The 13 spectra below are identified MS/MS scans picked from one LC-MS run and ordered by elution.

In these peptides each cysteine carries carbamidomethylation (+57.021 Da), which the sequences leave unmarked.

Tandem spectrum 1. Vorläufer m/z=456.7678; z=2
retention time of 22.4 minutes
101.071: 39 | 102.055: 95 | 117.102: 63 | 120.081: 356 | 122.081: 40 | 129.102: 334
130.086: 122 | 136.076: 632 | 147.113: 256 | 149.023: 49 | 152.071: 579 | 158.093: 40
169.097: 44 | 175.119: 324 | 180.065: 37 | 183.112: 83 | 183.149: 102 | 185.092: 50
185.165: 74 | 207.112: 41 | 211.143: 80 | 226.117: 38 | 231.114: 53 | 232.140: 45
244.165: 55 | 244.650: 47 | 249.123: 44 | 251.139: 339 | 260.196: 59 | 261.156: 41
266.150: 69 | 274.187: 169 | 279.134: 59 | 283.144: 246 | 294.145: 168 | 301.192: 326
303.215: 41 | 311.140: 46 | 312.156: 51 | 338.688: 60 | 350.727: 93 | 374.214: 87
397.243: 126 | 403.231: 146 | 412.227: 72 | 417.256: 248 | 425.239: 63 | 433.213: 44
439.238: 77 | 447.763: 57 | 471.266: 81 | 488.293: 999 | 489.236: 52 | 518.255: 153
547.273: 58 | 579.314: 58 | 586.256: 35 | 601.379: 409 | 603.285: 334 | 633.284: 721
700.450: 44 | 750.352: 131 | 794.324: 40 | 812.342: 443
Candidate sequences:
- (-17.03)-QTVIANKR: 0.99
Calculated mass: 911.5189 Da; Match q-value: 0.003; Species: Marchantia polymorpha
Fragment ions: {"101.071": "immonium Q", "158.093": "y1-NH3", "175.119": "y1", "185.092": "a2", "244.650": "y4 2+", "294.145": "b3-H2O", "301.192": "y5 2+", "303.215": "y2", "312.156": "b3", "350.727": "y6 2+", "397.243": "a4", "417.256": "y3", "425.239": "b4", "447.763": "parent-H2O 2+", "471.266": "y4-NH3", "488.293": "y4", "601.379": "y5", "700.450": "y6"}

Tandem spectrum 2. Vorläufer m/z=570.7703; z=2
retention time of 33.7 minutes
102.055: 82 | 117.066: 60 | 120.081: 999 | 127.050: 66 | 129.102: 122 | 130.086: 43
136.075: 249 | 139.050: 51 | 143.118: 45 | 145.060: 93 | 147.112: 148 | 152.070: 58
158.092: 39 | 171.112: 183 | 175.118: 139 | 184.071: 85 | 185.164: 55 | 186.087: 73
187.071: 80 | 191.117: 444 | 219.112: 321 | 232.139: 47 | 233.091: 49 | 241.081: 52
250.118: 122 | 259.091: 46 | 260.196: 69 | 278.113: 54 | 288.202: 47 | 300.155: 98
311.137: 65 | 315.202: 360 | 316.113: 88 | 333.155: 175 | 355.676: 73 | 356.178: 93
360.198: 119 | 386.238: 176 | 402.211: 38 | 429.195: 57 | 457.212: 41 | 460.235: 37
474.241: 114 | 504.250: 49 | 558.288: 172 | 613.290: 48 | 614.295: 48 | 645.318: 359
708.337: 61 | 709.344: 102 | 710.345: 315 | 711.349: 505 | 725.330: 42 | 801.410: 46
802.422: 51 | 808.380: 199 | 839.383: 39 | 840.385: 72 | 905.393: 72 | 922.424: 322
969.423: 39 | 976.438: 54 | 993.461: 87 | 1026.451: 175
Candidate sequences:
- FANYSGDAPAK: 0.99
Calculated mass: 1139.5247 Da; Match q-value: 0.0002
Fragment ions: {"117.066": "internal SG-CO", "120.081": "immonium F", "127.050": "internal SG-H2O", "129.102": "y1-H2O", "130.086": "y1-NH3", "136.075": "immonium Y", "145.060": "internal SG", "147.112": "y1", "158.092": "internal AN-CO", "186.087": "internal AN", "187.071": "internal DA", "191.117": "a2", "219.112": "b2", "250.118": "internal NY-CO", "278.113": "internal NY", "315.202": "y3", "333.155": "b3", "386.238": "y4", "558.288": "y6", "645.318": "y7", "808.380": "y8", "922.424": "y9", "976.438": "y10-NH3", "993.461": "y10"}

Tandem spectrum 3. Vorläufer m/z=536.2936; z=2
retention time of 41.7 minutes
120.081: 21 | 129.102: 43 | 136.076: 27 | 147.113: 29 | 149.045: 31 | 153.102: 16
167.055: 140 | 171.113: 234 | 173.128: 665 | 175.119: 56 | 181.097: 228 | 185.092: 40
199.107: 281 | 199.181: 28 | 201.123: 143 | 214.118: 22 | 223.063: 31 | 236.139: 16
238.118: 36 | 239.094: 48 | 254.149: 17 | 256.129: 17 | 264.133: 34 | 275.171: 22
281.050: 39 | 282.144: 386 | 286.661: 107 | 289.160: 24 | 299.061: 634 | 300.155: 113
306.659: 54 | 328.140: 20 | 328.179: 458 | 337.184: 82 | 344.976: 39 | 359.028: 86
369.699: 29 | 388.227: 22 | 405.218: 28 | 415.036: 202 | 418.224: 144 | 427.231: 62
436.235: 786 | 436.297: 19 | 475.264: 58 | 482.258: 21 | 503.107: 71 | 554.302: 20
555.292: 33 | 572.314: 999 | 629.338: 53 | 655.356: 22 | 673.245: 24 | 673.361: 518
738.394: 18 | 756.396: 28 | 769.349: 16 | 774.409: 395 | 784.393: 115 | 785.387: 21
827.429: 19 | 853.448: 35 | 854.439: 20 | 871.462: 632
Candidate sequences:
- SLPTTPSVNR: 0.99
Calculated mass: 1070.5720 Da; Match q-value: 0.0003; Species: Marchantia polymorpha
Fragment ions: {"171.113": "internal PT-CO", "173.128": "a2", "175.119": "y1", "181.097": "internal PT-H2O", "185.092": "internal PS", "199.107": "internal PT", "201.123": "b2", "214.118": "internal VN", "282.144": "internal PTT-H2O", "286.661": "y5 2+", "289.160": "y2", "300.155": "internal PTT", "328.179": "y6-H2O 2+", "337.184": "y6 2+", "388.227": "y3", "427.231": "y8-H2O 2+", "436.235": "y8 2+", "475.264": "y4", "482.258": "b5-H2O", "554.302": "y5-H2O", "555.292": "y5-NH3", "572.314": "y5", "655.356": "y6-H2O", "673.361": "y6", "756.396": "y7-H2O", "774.409": "y7", "853.448": "y8-H2O", "854.439": "y8-NH3", "871.462": "y8"}

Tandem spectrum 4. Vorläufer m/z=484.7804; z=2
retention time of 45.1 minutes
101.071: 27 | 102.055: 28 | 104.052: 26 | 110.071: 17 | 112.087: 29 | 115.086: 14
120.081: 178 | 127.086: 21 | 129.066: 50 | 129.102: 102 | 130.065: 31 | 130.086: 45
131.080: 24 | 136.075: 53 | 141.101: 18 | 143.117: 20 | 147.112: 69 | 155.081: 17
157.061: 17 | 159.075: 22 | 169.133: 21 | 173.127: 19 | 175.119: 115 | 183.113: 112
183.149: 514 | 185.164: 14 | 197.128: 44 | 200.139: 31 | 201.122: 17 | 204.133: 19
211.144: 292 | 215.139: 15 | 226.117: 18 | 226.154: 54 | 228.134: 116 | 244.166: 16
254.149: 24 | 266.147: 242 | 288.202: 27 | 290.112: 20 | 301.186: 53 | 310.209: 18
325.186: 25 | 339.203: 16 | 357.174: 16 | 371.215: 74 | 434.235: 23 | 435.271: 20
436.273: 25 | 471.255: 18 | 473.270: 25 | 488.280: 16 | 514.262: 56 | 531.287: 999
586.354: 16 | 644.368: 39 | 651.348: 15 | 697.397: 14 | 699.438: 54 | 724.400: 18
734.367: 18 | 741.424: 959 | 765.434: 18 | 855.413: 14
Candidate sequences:
- GAVPIPGTTR: 0.99
Calculated mass: 967.5451 Da; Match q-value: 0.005; Species: Marchantia polymorpha
Fragment ions: {"101.071": "a2", "112.087": "immonium R-NH3", "127.086": "internal PG-CO", "129.066": "b2", "131.080": "internal GT-CO", "155.081": "internal PG", "159.075": "internal GT", "169.133": "internal VP-CO", "175.119": "y1", "183.149": "internal PI-CO", "197.128": "internal VP", "200.139": "a3", "211.144": "internal PI", "228.134": "b3", "266.147": "y5 2+", "310.209": "internal VPI", "325.186": "b4", "357.174": "internal PGTT", "371.215": "y7 2+", "434.235": "y4", "514.262": "y5-NH3", "531.287": "y5", "644.368": "y6", "724.400": "y7-NH3", "741.424": "y7"}

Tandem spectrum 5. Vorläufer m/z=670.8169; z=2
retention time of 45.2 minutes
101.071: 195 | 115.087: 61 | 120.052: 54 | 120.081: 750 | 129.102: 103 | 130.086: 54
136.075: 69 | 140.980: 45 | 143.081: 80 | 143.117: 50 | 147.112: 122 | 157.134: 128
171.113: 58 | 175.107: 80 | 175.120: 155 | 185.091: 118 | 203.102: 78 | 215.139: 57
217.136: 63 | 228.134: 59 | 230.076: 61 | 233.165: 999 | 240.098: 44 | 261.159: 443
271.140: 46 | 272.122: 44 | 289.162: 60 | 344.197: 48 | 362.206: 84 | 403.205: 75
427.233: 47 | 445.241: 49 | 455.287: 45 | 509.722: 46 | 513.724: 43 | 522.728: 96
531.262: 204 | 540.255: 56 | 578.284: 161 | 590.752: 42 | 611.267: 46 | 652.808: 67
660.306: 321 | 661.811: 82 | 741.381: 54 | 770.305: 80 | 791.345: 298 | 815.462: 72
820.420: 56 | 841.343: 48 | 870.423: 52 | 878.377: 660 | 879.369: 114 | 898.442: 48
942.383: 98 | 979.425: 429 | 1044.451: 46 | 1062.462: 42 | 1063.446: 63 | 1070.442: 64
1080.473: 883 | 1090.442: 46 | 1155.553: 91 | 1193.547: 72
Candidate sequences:
- FLTTSMEQNNR: 0.99
Calculated mass: 1339.6190 Da; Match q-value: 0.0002; Species: Marchantia polymorpha
Fragment ions: {"101.071": "immonium Q", "120.081": "immonium F", "175.107": "internal TT-CO", "175.120": "y1", "185.091": "internal TT-H2O", "203.102": "internal TT", "215.139": "internal LT", "233.165": "a2", "261.159": "b2", "289.162": "y2", "344.197": "b3-H2O", "362.206": "b3", "403.205": "y3", "445.241": "b4-H2O", "531.262": "y4", "660.306": "y5", "661.811": "parent-H2O 2+", "791.345": "y6", "878.377": "y7", "979.425": "y8", "1062.462": "y9-H2O", "1063.446": "y9-NH3", "1080.473": "y9", "1193.547": "y10"}

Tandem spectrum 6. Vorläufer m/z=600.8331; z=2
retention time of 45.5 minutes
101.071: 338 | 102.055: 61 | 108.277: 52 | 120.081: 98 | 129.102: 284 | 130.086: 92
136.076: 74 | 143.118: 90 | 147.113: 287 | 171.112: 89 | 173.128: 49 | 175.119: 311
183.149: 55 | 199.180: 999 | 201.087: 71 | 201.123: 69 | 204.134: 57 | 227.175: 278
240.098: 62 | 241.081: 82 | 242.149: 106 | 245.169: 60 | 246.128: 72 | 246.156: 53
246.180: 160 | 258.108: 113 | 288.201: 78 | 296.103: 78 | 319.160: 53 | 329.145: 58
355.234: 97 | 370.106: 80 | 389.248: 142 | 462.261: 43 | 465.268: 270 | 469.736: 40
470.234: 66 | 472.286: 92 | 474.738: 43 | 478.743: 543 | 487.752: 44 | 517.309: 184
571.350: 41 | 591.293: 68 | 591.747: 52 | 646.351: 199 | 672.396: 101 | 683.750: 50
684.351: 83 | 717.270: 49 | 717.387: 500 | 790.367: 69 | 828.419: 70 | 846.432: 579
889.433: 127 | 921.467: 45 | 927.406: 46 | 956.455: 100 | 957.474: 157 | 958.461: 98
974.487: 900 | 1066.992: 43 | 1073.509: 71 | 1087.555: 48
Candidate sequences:
- IIQEAEQTIR: 0.99
Calculated mass: 1199.6510 Da; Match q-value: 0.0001
Fragment ions: {"101.071": "immonium Q", "102.055": "immonium E", "175.119": "y1", "199.180": "a2", "201.087": "internal EA", "227.175": "b2", "240.098": "internal QE-H2O", "242.149": "internal IQ", "258.108": "internal QE", "288.201": "y2", "329.145": "internal QEA", "355.234": "b3", "389.248": "y3", "478.743": "y8-H2O 2+", "487.752": "y8 2+", "517.309": "y4", "646.351": "y5", "684.351": "b6", "717.387": "y6", "828.419": "y7-H2O", "846.432": "y7", "957.474": "y8-NH3", "974.487": "y8"}

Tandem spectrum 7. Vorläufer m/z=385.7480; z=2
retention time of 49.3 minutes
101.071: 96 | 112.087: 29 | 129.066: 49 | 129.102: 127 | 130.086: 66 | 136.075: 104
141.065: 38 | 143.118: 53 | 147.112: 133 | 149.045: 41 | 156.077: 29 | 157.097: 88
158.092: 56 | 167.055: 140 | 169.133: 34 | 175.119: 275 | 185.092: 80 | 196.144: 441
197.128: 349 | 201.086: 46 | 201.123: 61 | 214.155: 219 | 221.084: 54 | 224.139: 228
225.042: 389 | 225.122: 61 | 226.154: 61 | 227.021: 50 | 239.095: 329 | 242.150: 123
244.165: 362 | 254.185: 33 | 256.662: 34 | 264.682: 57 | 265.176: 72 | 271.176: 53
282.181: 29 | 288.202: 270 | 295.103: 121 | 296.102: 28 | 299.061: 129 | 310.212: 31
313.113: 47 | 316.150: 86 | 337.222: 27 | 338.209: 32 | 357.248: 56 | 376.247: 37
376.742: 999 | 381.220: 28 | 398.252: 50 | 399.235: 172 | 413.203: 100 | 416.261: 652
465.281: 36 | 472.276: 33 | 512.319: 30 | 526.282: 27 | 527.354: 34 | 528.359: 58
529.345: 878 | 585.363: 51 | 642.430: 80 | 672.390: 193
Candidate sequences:
- QLLAGIR: 0.99
Calculated mass: 769.4810 Da; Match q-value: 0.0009
Fragment ions: {"101.071": "a1", "112.087": "immonium R-NH3", "129.066": "internal AG", "158.092": "y1-NH3", "175.119": "y1", "214.155": "a2", "224.139": "b2-H2O", "225.122": "b2-NH3", "242.150": "b2", "256.662": "y5-NH3 2+", "265.176": "y5 2+", "271.176": "y2-NH3", "288.202": "y2", "337.222": "b3-H2O", "338.209": "b3-NH3", "376.742": "parent-H2O 2+", "398.252": "y4-H2O", "399.235": "y4-NH3", "416.261": "y4", "465.281": "b5-H2O", "512.319": "y5-NH3", "529.345": "y5", "642.430": "y6"}

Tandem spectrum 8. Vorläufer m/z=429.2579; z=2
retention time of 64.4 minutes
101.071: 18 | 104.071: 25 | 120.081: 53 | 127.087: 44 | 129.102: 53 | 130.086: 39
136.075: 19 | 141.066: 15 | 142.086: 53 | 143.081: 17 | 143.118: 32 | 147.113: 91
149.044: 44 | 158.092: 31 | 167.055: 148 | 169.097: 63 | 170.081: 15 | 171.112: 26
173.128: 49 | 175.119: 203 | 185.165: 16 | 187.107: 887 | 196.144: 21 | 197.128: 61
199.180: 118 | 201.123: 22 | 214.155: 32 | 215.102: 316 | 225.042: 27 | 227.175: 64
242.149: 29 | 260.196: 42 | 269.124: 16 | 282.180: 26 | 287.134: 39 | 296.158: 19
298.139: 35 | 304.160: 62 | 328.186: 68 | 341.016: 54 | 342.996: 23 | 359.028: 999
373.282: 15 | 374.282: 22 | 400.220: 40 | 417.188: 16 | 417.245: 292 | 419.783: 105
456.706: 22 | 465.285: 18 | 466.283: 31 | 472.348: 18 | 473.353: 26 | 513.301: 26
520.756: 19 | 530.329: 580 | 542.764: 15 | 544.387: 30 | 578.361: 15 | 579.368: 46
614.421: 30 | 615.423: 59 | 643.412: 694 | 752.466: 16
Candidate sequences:
- DVILLER: 0.99
Calculated mass: 856.5018 Da; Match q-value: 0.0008
Fragment ions: {"158.092": "y1-NH3", "175.119": "y1", "187.107": "a2", "199.180": "internal IL-CO", "215.102": "b2", "227.175": "internal IL", "287.134": "y2-NH3", "304.160": "y2", "328.186": "b3", "400.220": "y3-NH3", "417.245": "y3", "513.301": "y4-NH3", "530.329": "y4", "643.412": "y5"}

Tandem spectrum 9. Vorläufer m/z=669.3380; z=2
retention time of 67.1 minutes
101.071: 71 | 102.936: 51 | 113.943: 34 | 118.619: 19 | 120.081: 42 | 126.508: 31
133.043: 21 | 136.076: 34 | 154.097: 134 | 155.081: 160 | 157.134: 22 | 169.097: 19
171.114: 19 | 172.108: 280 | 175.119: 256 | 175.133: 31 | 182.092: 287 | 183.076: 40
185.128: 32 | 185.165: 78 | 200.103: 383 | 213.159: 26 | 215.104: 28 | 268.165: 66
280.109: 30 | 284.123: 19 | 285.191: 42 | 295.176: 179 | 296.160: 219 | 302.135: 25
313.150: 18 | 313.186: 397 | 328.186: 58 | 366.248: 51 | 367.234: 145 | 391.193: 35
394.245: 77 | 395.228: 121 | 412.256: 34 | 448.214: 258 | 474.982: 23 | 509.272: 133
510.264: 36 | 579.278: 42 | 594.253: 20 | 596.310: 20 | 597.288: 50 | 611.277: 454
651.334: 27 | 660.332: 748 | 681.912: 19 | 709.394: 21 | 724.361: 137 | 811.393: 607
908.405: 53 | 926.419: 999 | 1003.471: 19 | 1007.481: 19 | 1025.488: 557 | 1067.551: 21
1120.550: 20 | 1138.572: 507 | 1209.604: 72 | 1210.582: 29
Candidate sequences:
- QALVDSLYGTDR: 0.99
Calculated mass: 1336.6623 Da; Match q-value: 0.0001; Species: Marchantia polymorpha
Fragment ions: {"101.071": "a1", "136.076": "immonium Y", "157.134": "internal AL-CO", "172.108": "a2", "175.119": "y1", "182.092": "b2-H2O", "183.076": "b2-NH3", "185.128": "internal AL", "185.165": "internal LV-CO", "200.103": "b2", "213.159": "internal LV", "215.104": "internal VD", "284.123": "internal VDS-H2O", "285.191": "a3", "295.176": "b3-H2O", "296.160": "b3-NH3", "302.135": "internal VDS", "313.186": "b3", "328.186": "internal LVD", "391.193": "y3", "394.245": "b4-H2O", "395.228": "b4-NH3", "412.256": "b4", "448.214": "y4", "509.272": "b5-H2O", "594.253": "y5-NH3", "597.288": "b6-NH3", "611.277": "y5", "660.332": "parent-H2O 2+", "724.361": "y6", "811.393": "y7", "908.405": "y8-H2O", "926.419": "y8", "1007.481": "y9-H2O", "1025.488": "y9", "1138.572": "y10", "1209.604": "y11"}

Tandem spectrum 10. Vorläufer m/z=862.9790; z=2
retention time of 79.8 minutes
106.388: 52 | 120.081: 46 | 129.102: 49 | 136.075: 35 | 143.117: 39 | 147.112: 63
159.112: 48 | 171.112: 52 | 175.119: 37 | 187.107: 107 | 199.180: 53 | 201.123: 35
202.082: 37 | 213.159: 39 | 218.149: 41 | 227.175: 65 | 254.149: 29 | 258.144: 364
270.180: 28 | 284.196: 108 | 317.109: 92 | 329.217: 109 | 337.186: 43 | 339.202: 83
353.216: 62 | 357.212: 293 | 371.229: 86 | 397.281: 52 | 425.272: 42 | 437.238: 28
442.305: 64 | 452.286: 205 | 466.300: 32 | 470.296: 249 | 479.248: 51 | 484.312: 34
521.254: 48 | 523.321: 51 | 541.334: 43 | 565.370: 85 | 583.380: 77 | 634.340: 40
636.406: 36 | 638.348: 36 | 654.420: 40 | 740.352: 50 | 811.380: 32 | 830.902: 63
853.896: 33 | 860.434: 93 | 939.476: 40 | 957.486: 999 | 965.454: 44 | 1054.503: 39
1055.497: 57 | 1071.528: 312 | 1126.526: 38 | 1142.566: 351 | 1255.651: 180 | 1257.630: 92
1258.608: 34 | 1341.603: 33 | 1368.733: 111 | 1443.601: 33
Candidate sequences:
- SVAVLIANPPELSSEAK: 0.99
Calculated mass: 1723.9356 Da; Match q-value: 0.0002
Fragment ions: {"129.102": "y1-H2O", "143.117": "internal VA-CO", "147.112": "y1", "159.112": "a2", "171.112": "internal VA", "187.107": "b2", "199.180": "internal LI-CO", "201.123": "y2-NH3", "213.159": "internal VL", "218.149": "y2", "227.175": "internal LI", "258.144": "b3", "270.180": "internal VAV", "284.196": "internal AVL", "329.217": "a4", "339.202": "b4-H2O", "357.212": "b4", "397.281": "internal AVLI", "437.238": "internal PPEL", "452.286": "b5-H2O", "470.296": "b5", "479.248": "y9 2+", "521.254": "y5", "565.370": "b6-H2O", "583.380": "b6", "634.340": "y6", "636.406": "b7-H2O", "654.420": "b7", "860.434": "y8", "939.476": "y9-H2O", "957.486": "y9", "1054.503": "y10-NH3", "1071.528": "y10", "1142.566": "y11", "1255.651": "y12", "1368.733": "y13"}

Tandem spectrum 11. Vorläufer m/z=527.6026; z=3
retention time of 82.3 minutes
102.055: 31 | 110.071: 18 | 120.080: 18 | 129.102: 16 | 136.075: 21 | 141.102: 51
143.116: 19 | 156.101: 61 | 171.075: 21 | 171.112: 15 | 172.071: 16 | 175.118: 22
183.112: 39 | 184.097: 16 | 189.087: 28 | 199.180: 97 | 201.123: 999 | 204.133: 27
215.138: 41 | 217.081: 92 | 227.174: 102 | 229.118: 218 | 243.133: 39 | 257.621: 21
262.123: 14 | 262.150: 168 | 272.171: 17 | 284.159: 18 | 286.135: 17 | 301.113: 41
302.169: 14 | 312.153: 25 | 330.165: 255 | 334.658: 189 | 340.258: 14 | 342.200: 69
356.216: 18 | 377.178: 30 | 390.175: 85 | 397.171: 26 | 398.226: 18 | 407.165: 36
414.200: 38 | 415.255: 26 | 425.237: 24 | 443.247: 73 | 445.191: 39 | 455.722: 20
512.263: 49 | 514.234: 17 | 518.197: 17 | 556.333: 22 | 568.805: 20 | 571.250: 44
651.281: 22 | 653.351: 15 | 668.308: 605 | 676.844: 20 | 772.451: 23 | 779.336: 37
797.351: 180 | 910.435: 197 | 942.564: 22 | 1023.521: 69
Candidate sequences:
- DITDLLLEPGHDSR: 0.99
Calculated mass: 1579.7842 Da; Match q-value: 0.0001; Species: Marchantia polymorpha
Fragment ions: {"102.055": "immonium E", "110.071": "immonium H", "175.118": "y1", "189.087": "internal TD-CO", "199.180": "internal LL-CO", "201.123": "a2", "215.138": "internal IT", "217.081": "internal TD", "227.174": "internal LL", "229.118": "b2", "243.133": "internal LE", "257.621": "y4 2+", "262.150": "y2", "286.135": "y5 2+", "302.169": "a3", "312.153": "b3-H2O", "330.165": "b3", "334.658": "y6 2+", "340.258": "internal LLL", "342.200": "internal DLL", "356.216": "internal LLE", "377.178": "y3", "390.175": "y7-H2O 2+", "407.165": "internal PGHD", "443.247": "internal ITDL", "445.191": "b4", "455.722": "y8 2+", "512.263": "y9 2+", "514.234": "y4", "568.805": "y10 2+", "651.281": "y6-NH3", "653.351": "b6-H2O", "668.308": "y6", "676.844": "y12 2+", "779.336": "y7-H2O", "797.351": "y7", "910.435": "y8", "1023.521": "y9"}

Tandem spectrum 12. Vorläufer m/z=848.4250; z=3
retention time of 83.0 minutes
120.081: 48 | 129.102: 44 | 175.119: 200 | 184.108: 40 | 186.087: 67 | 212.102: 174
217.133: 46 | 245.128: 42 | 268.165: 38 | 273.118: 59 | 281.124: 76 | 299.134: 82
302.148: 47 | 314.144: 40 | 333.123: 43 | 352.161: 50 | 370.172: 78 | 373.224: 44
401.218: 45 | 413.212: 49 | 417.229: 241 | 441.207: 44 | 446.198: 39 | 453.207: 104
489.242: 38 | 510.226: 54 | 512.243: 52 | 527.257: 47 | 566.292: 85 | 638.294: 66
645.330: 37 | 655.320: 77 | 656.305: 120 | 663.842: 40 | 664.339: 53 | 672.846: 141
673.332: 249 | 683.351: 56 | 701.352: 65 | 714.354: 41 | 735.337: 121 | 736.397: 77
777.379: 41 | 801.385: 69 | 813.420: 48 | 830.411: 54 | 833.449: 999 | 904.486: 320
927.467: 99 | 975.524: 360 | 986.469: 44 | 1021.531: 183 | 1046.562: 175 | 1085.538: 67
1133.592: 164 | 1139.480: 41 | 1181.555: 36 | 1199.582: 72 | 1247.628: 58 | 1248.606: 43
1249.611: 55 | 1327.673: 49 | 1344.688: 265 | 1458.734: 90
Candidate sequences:
- ASNPFGVGAGQVNPNSAAAPGLIYDR: 0.99
Calculated mass: 2542.2564 Da; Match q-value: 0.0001; Species: Marchantia polymorpha
Fragment ions: {"120.081": "immonium F", "175.119": "y1", "184.108": "internal NP-CO", "186.087": "internal GQ", "212.102": "internal NP", "217.133": "internal PF-CO", "245.128": "internal PF", "268.165": "internal PGL", "273.118": "b3", "281.124": "internal SNP-H2O", "299.134": "internal SNP", "302.148": "internal PFG", "314.144": "internal GAGQ", "352.161": "b4-H2O", "370.172": "b4", "401.218": "internal PFGV", "417.229": "y7 2+", "441.207": "internal PNSAA", "453.207": "y3", "512.243": "internal PNSAAA", "566.292": "y4", "645.330": "a7", "655.320": "b7-H2O", "656.305": "b7-NH3", "663.842": "y13-H2O 2+", "664.339": "y13-NH3 2+", "672.846": "y13 2+", "673.332": "b7", "736.397": "y6", "801.385": "b9", "833.449": "y7", "904.486": "y8", "927.467": "y19-NH3 2+", "975.524": "y9", "986.469": "b11", "1046.562": "y10", "1085.538": "b12", "1133.592": "y11", "1199.582": "b13", "1247.628": "y12", "1327.673": "y13-NH3", "1344.688": "y13", "1458.734": "y14"}

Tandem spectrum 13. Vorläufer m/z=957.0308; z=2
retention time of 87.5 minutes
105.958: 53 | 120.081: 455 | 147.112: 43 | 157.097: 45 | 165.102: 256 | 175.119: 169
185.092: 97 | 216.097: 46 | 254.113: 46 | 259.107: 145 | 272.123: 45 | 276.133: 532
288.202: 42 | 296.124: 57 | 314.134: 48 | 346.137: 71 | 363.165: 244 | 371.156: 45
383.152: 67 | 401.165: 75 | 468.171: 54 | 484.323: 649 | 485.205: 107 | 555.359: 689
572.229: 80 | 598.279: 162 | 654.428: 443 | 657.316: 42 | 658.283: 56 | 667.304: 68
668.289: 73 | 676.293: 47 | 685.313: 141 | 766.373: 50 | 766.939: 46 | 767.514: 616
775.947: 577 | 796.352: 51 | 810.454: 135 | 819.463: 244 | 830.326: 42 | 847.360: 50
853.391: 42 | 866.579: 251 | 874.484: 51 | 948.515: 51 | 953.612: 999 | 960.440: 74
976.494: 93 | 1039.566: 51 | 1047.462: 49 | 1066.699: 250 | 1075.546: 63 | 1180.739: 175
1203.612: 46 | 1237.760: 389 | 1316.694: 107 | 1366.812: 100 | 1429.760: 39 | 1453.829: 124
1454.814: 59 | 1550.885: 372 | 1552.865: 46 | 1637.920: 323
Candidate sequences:
- FQSPSEGNISVIVAPVLR: 0.99
Calculated mass: 1912.0418 Da; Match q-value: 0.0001; Species: Marchantia polymorpha
Fragment ions: {"120.081": "immonium F", "157.097": "internal SP-CO", "175.119": "y1", "185.092": "internal SP", "216.097": "internal QS", "254.113": "internal SPS-H2O", "259.107": "b2-NH3", "272.123": "internal SPS", "276.133": "b2", "288.202": "y2", "296.124": "internal PSE-H2O", "314.134": "internal PSE", "346.137": "b3-NH3", "363.165": "b3", "371.156": "internal PSEG", "401.165": "internal SPSE", "484.323": "y4", "555.359": "y5", "598.279": "internal PSEGNI", "654.428": "y6", "658.283": "b6-H2O", "676.293": "b6", "766.939": "y15-H2O 2+", "767.514": "y7", "775.947": "y15 2+", "810.454": "y16-H2O 2+", "819.463": "y16 2+", "830.326": "b8-NH3", "847.360": "b8", "866.579": "y8", "874.484": "y17-H2O 2+", "948.515": "parent-NH3 2+", "953.612": "y9", "960.440": "b9", "1066.699": "y10", "1180.739": "y11", "1237.760": "y12", "1366.812": "y13", "1453.829": "y14", "1550.885": "y15", "1637.920": "y16"}

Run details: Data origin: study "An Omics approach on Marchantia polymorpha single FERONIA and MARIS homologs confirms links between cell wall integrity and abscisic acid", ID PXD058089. This sample is of Marchantia polymorpha origin. Sample details: run type: fraction series; material: thallus with rhizoids; pooled conditions: Tak-1, Tak-2, Mpfer-1, Mpmri-1; extract: strong cation exchange fractionation; fraction: SCX fraction 6. The protease used was trypsin. The peptide ions were fragmented by HCD; the mass spectrometer was Q Exactive Plus.